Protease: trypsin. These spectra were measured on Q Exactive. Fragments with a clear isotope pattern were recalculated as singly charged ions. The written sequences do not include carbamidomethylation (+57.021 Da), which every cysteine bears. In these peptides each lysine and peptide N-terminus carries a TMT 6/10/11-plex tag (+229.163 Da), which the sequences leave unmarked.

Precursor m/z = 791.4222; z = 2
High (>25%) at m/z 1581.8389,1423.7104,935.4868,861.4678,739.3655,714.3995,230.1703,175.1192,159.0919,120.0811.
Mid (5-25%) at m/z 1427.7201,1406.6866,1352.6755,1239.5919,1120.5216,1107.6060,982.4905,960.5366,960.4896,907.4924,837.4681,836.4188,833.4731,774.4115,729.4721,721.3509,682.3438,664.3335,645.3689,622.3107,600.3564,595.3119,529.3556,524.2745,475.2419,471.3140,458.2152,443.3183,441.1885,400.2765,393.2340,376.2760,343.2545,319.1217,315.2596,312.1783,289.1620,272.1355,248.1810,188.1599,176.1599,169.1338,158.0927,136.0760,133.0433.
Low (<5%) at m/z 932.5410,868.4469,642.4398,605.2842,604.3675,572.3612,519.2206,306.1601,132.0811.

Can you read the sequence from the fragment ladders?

The neutral mass of the precursor (m/z 791.4222, 2+) is 1580.830 Da.

With water plus a proton (19.018) as the starting point, the y ladder from the C-terminus reads:
y1 175.1192: +156.1014 = R
y(n) 289.1620: +114.0428 = perhaps N, or G + G
y(n) 475.2419: +186.0799 = W
y(n) 622.3107: +147.0688 = F
y(n) 868.4469: +246.1362 = a gap that fits F + V (order open)
y(n) 982.4905: +114.0436 = N
y(n) 1239.5919: +257.1014 = a gap that fits A + W, or C(+57.02) + P, or E + Q (order open)
Delta mass, final y ion to intact peptide (MH+): 342.25 = L/I with the terminal +229.16

b series, N-terminal end first, starting from the mass of a proton (1.007):
b1 343.2545: +342.2472 = L/I with the terminal +229.16
b2 400.2765: +57.0220 = G
b3 471.3140: +71.0375 = A
b4 600.3564: +129.0424 = E
b5 714.3995: +114.0431 = N
b6 861.4678: +147.0683 = F
b7 960.5366: +99.0688 = V
b8 1107.6060: +147.0694 = F

Together the steps give LGAENFVFW<gap 114.0428>R, with each open stretch written as its mass. Mass does not tell L from I, so L stands for either.

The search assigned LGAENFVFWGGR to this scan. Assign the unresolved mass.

Gap 114.0428 -> GG (114.043)
Its calculated mass is 1580.830 Da, and the precursor gives 1580.830.

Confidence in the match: very strong
Fragment matches: 175.1192 y(1) +R | 289.1620 y(3) +GG | 475.2419 y(4) +W | 622.3107 y(5) +F | 868.4469 y(7) +FV | 982.4905 y(8) +N | 1239.5919 y(11) +GAE | 343.2545 b(1) +L | 400.2765 b(2) +G | 471.3140 b(3) +A | 600.3564 b(4) +E | 714.3995 b(5) +N | 861.4678 b(6) +F | 960.5366 b(7) +V | 1107.6060 b(8) +F | 158.0927 y(1)-NH3 | 272.1355 y(3)-NH3 | 458.2152 y(4)-NH3 | 605.2842 y(5)-NH3 | 315.2596 a(1) | 443.3183 a(3) | 572.3612 a(4) | 833.4731 a(6) | 932.5410 a(7) | 1581.8389 p | 120.0811 imm. F | 159.0919 imm. W | 230.1703 intact tag